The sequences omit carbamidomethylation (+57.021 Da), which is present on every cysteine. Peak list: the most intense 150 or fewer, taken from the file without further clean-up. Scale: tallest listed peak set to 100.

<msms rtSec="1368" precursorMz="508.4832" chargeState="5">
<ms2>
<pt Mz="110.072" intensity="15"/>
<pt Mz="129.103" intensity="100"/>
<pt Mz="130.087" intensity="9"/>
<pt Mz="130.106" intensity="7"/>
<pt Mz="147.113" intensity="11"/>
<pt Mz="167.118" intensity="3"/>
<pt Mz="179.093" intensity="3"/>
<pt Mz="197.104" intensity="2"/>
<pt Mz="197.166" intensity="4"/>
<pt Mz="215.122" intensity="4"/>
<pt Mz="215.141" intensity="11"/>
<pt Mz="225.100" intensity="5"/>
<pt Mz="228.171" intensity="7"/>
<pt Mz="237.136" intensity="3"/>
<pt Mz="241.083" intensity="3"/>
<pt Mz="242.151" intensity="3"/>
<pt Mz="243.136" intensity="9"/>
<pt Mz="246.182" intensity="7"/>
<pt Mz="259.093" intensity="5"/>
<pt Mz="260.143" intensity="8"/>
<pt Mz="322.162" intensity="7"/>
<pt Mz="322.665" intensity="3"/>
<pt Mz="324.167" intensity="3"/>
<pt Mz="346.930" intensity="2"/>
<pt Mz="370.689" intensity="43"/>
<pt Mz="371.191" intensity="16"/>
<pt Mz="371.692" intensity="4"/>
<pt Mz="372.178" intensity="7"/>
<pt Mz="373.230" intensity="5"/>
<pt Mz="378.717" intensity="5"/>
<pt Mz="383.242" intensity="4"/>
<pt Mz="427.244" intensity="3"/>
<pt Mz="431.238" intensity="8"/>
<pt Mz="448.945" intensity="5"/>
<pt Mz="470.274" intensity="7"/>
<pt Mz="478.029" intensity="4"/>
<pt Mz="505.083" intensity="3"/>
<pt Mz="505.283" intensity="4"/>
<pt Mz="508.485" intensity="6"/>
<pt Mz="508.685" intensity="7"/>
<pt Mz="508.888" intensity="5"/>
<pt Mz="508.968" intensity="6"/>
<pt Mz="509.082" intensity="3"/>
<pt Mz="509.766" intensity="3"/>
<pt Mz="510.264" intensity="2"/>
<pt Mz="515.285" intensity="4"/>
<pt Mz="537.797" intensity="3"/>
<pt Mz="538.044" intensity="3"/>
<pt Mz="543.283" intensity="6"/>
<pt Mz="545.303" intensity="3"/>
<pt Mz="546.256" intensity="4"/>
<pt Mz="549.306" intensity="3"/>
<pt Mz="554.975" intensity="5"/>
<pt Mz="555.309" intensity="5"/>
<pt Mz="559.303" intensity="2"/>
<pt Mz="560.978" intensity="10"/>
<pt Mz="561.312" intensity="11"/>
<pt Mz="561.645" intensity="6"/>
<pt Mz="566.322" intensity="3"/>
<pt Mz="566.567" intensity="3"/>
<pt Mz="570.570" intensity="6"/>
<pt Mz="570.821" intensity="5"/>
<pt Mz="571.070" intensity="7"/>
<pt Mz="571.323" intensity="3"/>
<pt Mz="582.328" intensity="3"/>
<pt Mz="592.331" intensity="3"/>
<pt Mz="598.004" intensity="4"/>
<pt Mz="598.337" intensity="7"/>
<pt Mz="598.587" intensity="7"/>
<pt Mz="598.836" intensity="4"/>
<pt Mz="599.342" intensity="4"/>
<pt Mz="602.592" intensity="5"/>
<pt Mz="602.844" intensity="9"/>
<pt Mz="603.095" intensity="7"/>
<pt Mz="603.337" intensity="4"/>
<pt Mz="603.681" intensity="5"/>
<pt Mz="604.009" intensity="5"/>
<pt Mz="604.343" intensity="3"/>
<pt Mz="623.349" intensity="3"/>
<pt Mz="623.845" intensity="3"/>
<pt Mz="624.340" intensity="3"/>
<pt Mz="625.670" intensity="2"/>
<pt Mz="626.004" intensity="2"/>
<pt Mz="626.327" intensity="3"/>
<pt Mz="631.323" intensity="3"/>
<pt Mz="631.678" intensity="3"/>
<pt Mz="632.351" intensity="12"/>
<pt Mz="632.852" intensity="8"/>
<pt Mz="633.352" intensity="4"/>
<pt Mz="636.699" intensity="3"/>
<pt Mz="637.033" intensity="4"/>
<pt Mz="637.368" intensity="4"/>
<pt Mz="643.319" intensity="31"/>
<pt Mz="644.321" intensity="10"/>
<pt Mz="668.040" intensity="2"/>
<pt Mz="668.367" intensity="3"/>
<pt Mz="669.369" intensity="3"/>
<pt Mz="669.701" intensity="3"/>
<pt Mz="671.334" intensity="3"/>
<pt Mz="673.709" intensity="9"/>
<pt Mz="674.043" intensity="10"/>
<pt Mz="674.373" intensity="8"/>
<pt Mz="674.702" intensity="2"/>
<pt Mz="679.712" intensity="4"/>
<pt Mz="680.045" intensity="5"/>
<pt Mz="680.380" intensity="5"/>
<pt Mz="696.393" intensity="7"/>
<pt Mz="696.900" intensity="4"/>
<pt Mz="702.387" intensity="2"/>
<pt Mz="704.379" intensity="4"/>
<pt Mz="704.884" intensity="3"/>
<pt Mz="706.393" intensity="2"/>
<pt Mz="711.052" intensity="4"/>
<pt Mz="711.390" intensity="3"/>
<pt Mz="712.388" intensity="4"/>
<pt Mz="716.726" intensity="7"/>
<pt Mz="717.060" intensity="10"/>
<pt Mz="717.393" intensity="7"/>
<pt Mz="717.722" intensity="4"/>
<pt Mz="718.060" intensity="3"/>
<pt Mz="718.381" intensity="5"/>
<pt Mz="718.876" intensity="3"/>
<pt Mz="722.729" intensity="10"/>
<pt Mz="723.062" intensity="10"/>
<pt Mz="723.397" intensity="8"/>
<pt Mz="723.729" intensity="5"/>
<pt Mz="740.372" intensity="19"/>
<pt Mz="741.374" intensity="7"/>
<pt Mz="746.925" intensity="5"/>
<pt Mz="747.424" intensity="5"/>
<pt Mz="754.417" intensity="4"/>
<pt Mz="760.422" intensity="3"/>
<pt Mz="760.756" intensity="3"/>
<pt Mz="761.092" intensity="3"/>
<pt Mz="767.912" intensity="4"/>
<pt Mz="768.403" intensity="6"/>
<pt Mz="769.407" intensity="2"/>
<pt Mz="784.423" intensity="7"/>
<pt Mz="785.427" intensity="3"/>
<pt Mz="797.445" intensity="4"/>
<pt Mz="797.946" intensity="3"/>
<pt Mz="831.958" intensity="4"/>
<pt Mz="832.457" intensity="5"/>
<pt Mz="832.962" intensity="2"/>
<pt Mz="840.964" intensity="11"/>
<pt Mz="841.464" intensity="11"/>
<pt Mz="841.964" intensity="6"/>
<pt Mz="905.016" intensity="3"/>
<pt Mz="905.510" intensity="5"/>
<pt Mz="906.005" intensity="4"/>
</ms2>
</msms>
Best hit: MKIEEVKSTTKTQRIASHSHVK (0.99)
Monoisotopic mass: 2537.3748 Da
Precursor error: +1.9 ppm
Bonds covered: 14 of 21
From protein: RuvB-like 1 (RUVBL1, Q9Y265)
Protein positions: 1-22
Observed mass: 2537.380 Da
Residues whose order the peaks leave open: M1-K2, T12-H18
What each peak is: 147.113 y1, 246.182 y2, 383.242 y3, 470.274 y4, 632.351 y11 2+, 696.393 y12 2+, 746.925 y13 2+, 797.445 y14 2+, 840.964 y15 2+, 560.978 y15 3+, 905.016 y16 2+, 603.681 y16 3+, 636.699 y17 3+, 679.712 y18 3+, 722.729 y19 3+, 760.422 y20 3+, 260.143 b2, 373.230 b3, 129.103 y1-H2O, 130.087 y1-NH3, 228.171 y2-H2O, 431.238 y8-NH3 2+, 623.349 y11-H2O 2+, 831.958 y15-H2O 2+, 832.457 y15-NH3 2+, 505.083 parent-NH3 5+, 508.485 parent 5+, 324.167 internal SHV, 372.178 internal IEE, 110.072 imm H, 130.106 y1-H2O 13C, 505.283 parent-NH3 5+ 13C, 508.685 parent 5+ 13C, 508.888 parent 5+ 13C2, 561.312 y15 3+ 13C, 561.645 y15 3+ 13C2, 623.845 y11-H2O 2+ 13C, 632.852 y11 2+ 13C, 633.352 y11 2+ 13C2, 637.033 y17 3+ 13C, 637.368 y17 3+ 13C2, 680.045 y18 3+ 13C, 680.380 y18 3+ 13C2, 696.900 y12 2+ 13C, 723.062 y19 3+ 13C, 723.397 y19 3+ 13C2, 723.729 y19 3+ 13C3, 747.424 y13 2+ 13C, 760.756 y20 3+ 13C, 761.092 y20 3+ 13C2, 797.946 y14 2+ 13C, 832.962 y15-NH3 2+ 13C, 841.464 y15 2+ 13C, 841.964 y15 2+ 13C2, 905.510 y16 2+ 13C, 906.005 y16 2+ 13C2

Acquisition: The origin of the sample is Homo sapiens. Protein cleavage by trypsin. Fragmentation: HCD.